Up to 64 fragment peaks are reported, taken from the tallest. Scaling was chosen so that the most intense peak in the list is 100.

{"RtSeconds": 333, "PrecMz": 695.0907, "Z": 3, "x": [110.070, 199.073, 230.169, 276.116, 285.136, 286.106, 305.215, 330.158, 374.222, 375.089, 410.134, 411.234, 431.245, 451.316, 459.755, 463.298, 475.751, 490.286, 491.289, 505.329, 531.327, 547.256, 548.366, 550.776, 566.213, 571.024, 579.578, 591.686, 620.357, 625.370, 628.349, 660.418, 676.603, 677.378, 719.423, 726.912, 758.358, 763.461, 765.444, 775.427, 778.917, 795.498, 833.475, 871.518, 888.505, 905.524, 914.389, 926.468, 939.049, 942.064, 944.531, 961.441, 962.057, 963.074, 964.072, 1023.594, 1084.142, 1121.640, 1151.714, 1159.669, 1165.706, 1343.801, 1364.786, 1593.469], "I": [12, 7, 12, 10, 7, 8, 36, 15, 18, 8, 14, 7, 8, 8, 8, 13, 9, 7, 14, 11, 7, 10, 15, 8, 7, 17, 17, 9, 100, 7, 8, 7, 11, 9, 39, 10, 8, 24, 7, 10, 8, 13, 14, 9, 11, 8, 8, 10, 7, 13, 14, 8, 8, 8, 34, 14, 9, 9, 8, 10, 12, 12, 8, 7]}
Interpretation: [TMTpro]-WHFIK[TMTpro]PTNK[TMTpro], 0.90
Modifications: a TMTpro tag on the N-terminus, a TMTpro tag on K5 and a TMTpro tag on K9
Precursor error: -2.7 ppm
Cleavages seen: 6 of 8
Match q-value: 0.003
Protein: RELT-like protein 1 (RELL1, Q8IUW5)
Protein positions: 200-208
Organism: Homo sapiens
Precursor neutral mass: 2082.250 Da
Order not fixed by the main ion series: P6-N8
Ion assignments: 110.070 (imm H); 305.215 (cleaved tag); 451.316 (y1); 463.298 (a1); 491.289 (b1); 628.349 (b2); 763.461 (y4); 775.427 (b3); 888.505 (b4)

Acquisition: The analysed material came from Homo sapiens. Experimental condition: run type: fraction series; material: spinal cord tissue; extract: high-pH reversed-phase peptide fraction; fraction: 60. The sample was digested using trypsin. MS2 spectra: HCD, acquired on Orbitrap Astral.